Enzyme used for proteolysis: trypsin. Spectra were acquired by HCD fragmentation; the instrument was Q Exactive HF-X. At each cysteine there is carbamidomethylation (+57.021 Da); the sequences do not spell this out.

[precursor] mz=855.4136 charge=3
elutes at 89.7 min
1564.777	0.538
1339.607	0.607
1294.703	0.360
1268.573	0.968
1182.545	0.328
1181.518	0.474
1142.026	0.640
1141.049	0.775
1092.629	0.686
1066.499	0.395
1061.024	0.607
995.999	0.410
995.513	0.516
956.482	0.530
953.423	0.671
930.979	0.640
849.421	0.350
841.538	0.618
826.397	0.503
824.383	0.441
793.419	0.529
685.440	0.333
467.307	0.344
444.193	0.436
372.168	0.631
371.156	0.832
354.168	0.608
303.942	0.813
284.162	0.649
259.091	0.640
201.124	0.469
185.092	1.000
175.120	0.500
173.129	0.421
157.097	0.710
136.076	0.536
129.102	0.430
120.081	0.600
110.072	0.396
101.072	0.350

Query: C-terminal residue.
It is arginine (R).

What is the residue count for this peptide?
Its length is 23 residues.

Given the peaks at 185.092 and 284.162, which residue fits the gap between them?
Gap of 99.070 observed, consistent with residue mass 99.068 for valine (V).

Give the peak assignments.
y1 +R (175.120), y6 (685.440), y8 +GV (841.538), y11 +GGH (1092.629), y13 +AM (1294.703), y15++ +YQ (793.419), y17++ +FQ (930.979), y18++ +E (995.513), y19++ +M (1061.024), y20++ +C (1141.049), b2 +SP (185.092), b3 +V (284.162), b4 +C (444.193), a2 (157.097), prec-H2O+++ (849.421), immonium Q (101.072), immonium H (110.072), immonium F (120.081), immonium Y (136.076)

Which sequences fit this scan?
SPVCMEFQYQAMGGHGVALQVVR
ID confidence: 99%